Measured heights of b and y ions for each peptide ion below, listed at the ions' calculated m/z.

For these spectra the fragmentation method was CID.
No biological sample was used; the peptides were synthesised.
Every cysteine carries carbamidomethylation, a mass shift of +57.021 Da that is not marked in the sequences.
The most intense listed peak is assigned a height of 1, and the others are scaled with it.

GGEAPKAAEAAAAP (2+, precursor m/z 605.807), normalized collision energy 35
187.108 0.01 = y2
244.093 0.01 = b3
258.145 0.01 = y3
306.161 0.01 = b7(2+)
315.130 0.01 = b4
329.182 0.01 = y4
400.219 0.01 = y5
406.201 0.01 = b9(2+)
412.183 0.01 = b5
441.719 0.01 = b10(2+)
477.238 0.04 = b11(2+)
484.264 0.01 = y11(2+)
512.757 0.33 = b12(2+)
529.262 0.01 = y6
540.278 0.01 = b6
548.275 1.00 = b13(2+)
548.785 1.00 = y12(2+)
577.296 0.01 = y13(2+)
611.315 0.01 = b7
671.336 0.01 = y8
682.352 0.01 = b8
799.431 0.01 = y9
811.394 0.01 = b9
882.432 0.01 = b10
896.484 0.01 = y10
953.469 0.01 = b11
967.521 0.01 = y11
1024.506 0.05 = b12
1095.543 0.07 = b13
1096.563 0.03 = y12

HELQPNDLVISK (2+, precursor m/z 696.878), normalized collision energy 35
234.145 0.08 = y2
267.109 0.31 = b2
347.229 0.10 = y3
360.177 0.01 = b6(2+)
380.193 0.09 = b3
417.691 0.01 = b7(2+)
443.256 0.01 = y8(2+)
446.297 0.05 = y4
474.233 0.03 = b8(2+)
507.285 0.01 = y9(2+)
508.251 0.46 = b4
523.767 0.05 = b9(2+)
559.381 0.21 = y5
563.827 0.01 = y10(2+)
580.309 0.02 = b10(2+)
605.304 0.01 = b5
623.825 0.03 = b11(2+)
628.348 0.02 = y11(2+)
674.408 0.01 = y6
719.347 0.01 = b6
788.451 0.02 = y7
834.374 0.17 = b7
885.504 1.00 = y8
947.458 0.08 = b8
1013.563 0.17 = y9
1046.526 0.25 = b9
1126.647 0.74 = y10
1159.611 0.22 = b10
1246.643 0.04 = b11
1255.689 0.13 = y11

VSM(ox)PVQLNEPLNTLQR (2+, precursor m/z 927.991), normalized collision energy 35
303.178 0.04 = y2
334.143 0.03 = b3
416.262 0.07 = y3
431.196 0.02 = b4
517.309 0.15 = y4
530.264 0.08 = b5
599.333 0.01 = y10(2+)
631.352 0.17 = y5
658.323 0.08 = b6
663.362 0.02 = y11(2+)
712.896 0.01 = y12(2+)
744.436 0.03 = y6
771.407 0.17 = b7
841.489 1.00 = y7
885.450 0.12 = b8
970.532 0.35 = y8
1014.492 0.40 = b9
1084.575 0.59 = y9
1111.545 0.01 = b10
1197.659 0.42 = y10
1224.629 0.06 = b11
1325.717 0.38 = y11
1338.672 0.07 = b12
1424.786 0.02 = y12
1439.720 0.03 = b13
1521.838 0.46 = y13
1552.804 0.05 = b14
1680.863 0.05 = b15

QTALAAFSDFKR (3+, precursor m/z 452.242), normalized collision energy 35
175.119 0.04 = y1
225.645 0.08 = y3(2+)
230.114 0.03 = b2
283.158 0.05 = y4(2+)
301.151 0.01 = b3
303.214 0.02 = y2
326.674 0.12 = y5(2+)
400.208 0.29 = y6(2+)
414.235 0.01 = b4
435.727 0.59 = y7(2+)
450.282 0.02 = y3
471.246 1.00 = y8(2+)
485.272 0.01 = b5
527.788 0.18 = y9(2+)
556.309 0.01 = b6
563.306 0.50 = y10(2+)
565.309 0.05 = y4
590.803 0.01 = b11(2+)
613.830 0.07 = y11(2+)
652.341 0.09 = y5
703.377 0.01 = b7
790.409 0.01 = b8
799.410 0.02 = y6
870.447 0.01 = y7
905.436 0.01 = b9

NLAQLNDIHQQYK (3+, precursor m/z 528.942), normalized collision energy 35
228.134 0.08 = b2
283.650 0.01 = y4(2+)
299.171 0.03 = b3
310.176 0.01 = y2
352.180 0.01 = y5(2+)
408.722 0.03 = y6(2+)
427.230 0.02 = b4
438.235 0.01 = y3
466.235 0.01 = y7(2+)
510.267 0.02 = b9(2+)
523.257 0.04 = y8(2+)
540.314 0.01 = b5
566.293 0.01 = y4
574.296 0.01 = b10(2+)
579.799 0.07 = y9(2+)
638.326 0.01 = b11(2+)
643.828 0.14 = y10(2+)
654.357 0.01 = b6
679.347 1.00 = y11(2+)
703.352 0.01 = y5
735.889 0.01 = y12(2+)
769.384 0.01 = b7
816.436 0.01 = y6
882.468 0.01 = b8
1045.506 0.01 = y8
1158.590 0.01 = y9

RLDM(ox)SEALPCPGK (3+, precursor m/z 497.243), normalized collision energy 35
147.113 0.01 = y1
204.134 0.01 = y2
231.112 0.01 = y4(2+)
270.192 0.01 = b2
279.639 0.23 = y5(2+)
301.187 0.09 = y3
310.147 0.01 = b5(2+)
336.181 0.04 = y6(2+)
371.699 0.04 = y7(2+)
374.668 0.06 = b6(2+)
385.219 0.01 = b3
410.187 0.19 = b7(2+)
436.221 0.02 = y8(2+)
461.218 0.04 = y4
466.729 1.00 = b8(2+)
479.737 0.07 = y9(2+)
515.255 0.02 = b9(2+)
532.255 0.03 = b4
553.254 0.01 = y10(2+)
558.270 0.93 = y5
595.271 0.11 = b10(2+)
610.768 0.01 = y11(2+)
619.287 0.03 = b5
643.797 0.01 = b11(2+)
667.310 0.01 = y12(2+)
671.354 0.07 = y6
672.308 0.06 = b12(2+)
742.392 0.11 = y7
748.329 0.05 = b6
819.367 0.24 = b7
871.434 0.01 = y8
932.451 0.06 = b8
958.466 0.01 = y9
1029.503 0.01 = b9

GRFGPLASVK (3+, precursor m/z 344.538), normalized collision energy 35
147.113 0.02 = y1
167.110 0.01 = y3(2+)
181.103 0.01 = b3(2+)
202.629 0.09 = y4(2+)
209.614 0.01 = b4(2+)
214.130 0.01 = b2
246.181 0.02 = y2
258.140 0.24 = b5(2+)
307.697 0.10 = y6(2+)
314.682 1.00 = b6(2+)
333.213 0.29 = y3
336.208 0.25 = y7(2+)
350.200 0.08 = b7(2+)
361.198 0.01 = b3
393.716 0.03 = b8(2+)
404.250 0.83 = y4
409.742 0.02 = y8(2+)
418.220 0.11 = b4
443.251 0.01 = b9(2+)
515.273 0.01 = b5
517.334 0.17 = y5
614.387 0.01 = y6
628.357 0.06 = b6
671.409 0.01 = y7
699.394 0.01 = b7
786.426 0.01 = b8